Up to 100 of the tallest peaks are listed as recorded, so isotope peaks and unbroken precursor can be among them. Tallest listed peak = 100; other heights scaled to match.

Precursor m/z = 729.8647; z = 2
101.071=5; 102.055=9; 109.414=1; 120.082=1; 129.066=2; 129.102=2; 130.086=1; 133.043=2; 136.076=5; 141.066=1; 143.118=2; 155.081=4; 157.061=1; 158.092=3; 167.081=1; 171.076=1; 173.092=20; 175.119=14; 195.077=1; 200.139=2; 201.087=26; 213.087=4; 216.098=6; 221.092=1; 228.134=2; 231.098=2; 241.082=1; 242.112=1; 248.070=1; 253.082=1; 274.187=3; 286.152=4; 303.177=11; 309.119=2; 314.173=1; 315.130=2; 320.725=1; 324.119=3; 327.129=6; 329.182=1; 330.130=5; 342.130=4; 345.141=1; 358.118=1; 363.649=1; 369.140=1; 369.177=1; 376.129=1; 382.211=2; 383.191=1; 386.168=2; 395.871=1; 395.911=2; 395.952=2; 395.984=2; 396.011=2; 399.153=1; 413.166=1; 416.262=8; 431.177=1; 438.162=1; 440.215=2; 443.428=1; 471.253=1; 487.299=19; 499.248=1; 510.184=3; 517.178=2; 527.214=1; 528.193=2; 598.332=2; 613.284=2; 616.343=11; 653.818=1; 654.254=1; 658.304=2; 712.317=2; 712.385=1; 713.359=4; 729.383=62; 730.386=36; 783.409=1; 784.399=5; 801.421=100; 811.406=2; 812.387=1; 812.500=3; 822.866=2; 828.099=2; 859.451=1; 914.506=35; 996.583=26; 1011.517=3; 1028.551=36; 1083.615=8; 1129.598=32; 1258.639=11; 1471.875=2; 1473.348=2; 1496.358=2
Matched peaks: y1 = 175.119 | y2 = 303.177 | y3 = 416.262 | y4 = 487.299 | y5 = 616.343 | y7 = 801.421 | y8 = 914.506 | y9 = 1028.551 | y10 = 1129.598 | y11 = 1258.639 | b2 = 201.087 | b3 = 330.130 | b4 = 431.177 | b6 = 658.304 | y1-17 = 158.092 | y2-17 = 286.152 | y5-18 = 598.332 | y6-17 = 713.359 | y7-18 = 783.409 | y7-17 = 784.399 | y9-17 = 1011.517 | b4-18 = 413.166 | b5-18 = 527.214 | b5-17 = 528.193 | b7-17 = 712.317 | a2 = 173.092 | int NL-28 = 200.139 | int ET-18 = 213.087 | int TN = 216.098 | int NL = 228.134 | int ET = 231.098 | int EAI = 314.173 | int ANE = 315.130 | int ETN-18 = 327.129 | int TNL = 329.182 | int ETN = 345.141 | int ANEA = 386.168 | Q immonium = 101.071 | E immonium = 102.055
Possible identities: {"AEETNLANEAIQR": 0.99}
PTMs: none; Calculated monoisotopic mass: 1457.7110 Da; Matched intensity: 64%; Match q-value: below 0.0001; Observed mass: 1457.715 Da; Stretches of unproven order: A1-E2, A7-N8

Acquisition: Organism: Schistosoma mansoni. Sample conditions: material: esophageal fragment; time: adult, 45 days after mouse infection. Enzyme used for proteolysis: trypsin.